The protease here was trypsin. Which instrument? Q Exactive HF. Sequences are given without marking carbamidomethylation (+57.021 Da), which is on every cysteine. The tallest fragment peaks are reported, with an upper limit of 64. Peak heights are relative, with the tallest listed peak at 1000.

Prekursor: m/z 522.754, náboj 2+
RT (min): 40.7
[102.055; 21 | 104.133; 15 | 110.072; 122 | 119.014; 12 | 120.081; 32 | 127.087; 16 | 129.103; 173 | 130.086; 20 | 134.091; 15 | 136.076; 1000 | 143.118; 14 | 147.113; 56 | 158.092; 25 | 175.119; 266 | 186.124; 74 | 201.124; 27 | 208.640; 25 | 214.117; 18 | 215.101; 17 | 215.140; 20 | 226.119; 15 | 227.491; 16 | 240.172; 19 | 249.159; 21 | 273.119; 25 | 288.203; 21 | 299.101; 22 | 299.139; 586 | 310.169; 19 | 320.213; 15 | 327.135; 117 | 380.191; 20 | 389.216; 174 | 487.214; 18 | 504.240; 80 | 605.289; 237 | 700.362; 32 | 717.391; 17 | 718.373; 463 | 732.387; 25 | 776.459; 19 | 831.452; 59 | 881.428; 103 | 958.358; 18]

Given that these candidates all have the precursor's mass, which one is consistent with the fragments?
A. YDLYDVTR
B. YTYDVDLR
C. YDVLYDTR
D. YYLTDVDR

D, i.e. YYLTDVDR. A count of matched b and y ions gives 2 for A, 3 for B, 2 for C and 7 for D.

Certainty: 99%
Peak assignments:
136.076  Y immonium
158.092  y1-17
175.119  y1
215.101  internal-DV
215.140  internal-LT
273.119  y2-17
299.139  a2
327.135  b2
389.216  y3
487.214  y4-17
504.240  y4
605.289  y5
700.362  y6-18
718.373  y6
881.428  y7